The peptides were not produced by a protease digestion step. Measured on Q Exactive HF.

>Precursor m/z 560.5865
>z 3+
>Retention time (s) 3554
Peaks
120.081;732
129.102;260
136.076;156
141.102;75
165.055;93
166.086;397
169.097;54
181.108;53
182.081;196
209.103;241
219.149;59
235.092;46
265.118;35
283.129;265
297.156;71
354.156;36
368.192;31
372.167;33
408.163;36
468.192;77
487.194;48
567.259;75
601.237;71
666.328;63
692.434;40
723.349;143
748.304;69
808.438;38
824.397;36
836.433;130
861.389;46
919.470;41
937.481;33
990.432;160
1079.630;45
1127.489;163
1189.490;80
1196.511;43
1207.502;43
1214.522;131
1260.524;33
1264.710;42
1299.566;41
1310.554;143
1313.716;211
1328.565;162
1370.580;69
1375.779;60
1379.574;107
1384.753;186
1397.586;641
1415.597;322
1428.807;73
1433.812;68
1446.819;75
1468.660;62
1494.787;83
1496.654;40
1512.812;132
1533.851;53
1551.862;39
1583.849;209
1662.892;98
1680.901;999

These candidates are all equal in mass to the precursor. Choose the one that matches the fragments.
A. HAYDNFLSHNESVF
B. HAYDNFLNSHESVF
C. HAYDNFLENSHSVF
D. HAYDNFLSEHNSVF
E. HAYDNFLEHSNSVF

HAYDNFLEHSNSVF, listed as E.

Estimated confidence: 0.99
Explained peaks: 120.081 (imm. F) | 1397.586 (b12-H2O) | 166.086 (y1) | 1415.597 (b12) | 209.103 (b2) | 1127.489 (b9) | 1328.565 (b11) | 990.432 (b8) | 136.076 (imm. Y) | 1310.554 (b11-H2O) | 1214.522 (b10) | 601.237 (b5) | 748.304 (b6) | 181.108 (a2) | 487.194 (b4) | 861.389 (b7) | 235.092 (b4-H2O 2+) | 1196.511 (b10-H2O) | 1496.654 (b13-H2O) | 354.156 (b3-H2O) | 372.167 (b3)
Likely interfering peptide: PAQAPKRTQAPTKASE [z=3] - 169.097 (b2) | 297.156 (b3) | 368.192 (b4) | 1313.716 (y12) | 1375.779 (b13) | 1384.753 (y13) | 1446.819 (b14) | 1512.812 (y14) | 1533.851 (b15) | 1583.849 (y15)